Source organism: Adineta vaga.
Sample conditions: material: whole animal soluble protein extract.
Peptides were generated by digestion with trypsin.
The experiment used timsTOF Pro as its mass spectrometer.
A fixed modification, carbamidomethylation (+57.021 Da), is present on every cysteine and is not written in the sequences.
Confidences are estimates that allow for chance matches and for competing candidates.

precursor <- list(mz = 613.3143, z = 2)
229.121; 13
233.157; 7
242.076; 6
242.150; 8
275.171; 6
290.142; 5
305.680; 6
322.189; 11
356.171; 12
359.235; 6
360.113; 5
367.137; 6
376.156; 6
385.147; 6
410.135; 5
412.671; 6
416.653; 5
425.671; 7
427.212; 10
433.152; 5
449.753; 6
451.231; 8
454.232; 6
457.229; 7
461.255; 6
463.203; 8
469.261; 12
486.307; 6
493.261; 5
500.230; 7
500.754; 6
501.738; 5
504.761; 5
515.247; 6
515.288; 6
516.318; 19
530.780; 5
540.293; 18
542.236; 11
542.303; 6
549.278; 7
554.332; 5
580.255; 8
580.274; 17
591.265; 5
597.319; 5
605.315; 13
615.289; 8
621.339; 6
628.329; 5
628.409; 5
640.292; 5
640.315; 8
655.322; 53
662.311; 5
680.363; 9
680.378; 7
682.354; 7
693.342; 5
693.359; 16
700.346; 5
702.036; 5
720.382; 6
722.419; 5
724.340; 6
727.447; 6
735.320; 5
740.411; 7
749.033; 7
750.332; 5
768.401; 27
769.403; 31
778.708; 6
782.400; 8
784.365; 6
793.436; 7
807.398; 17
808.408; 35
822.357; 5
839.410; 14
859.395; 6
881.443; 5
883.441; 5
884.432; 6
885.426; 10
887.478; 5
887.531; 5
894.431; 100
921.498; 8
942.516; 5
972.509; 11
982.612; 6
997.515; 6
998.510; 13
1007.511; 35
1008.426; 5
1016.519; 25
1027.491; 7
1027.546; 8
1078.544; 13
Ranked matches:
* VEIDAFAHIPN - 90%
Modified residues: none | Formula: C56H84N14O17 | Calculated monoisotopic mass: 1224.6139 Da | Precursor error: +0.1 ppm | Matched intensity: 7% | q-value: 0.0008 | Neutral mass: 1224.614 Da | Order not shown by the fragments: V1-E2, A5-H8, I9-N11
Assignments: 229.121 [b2] | 457.229 [b4] | 769.403 [y7] | 883.441 [b8] | 884.432 [y8] | 997.515 [y9]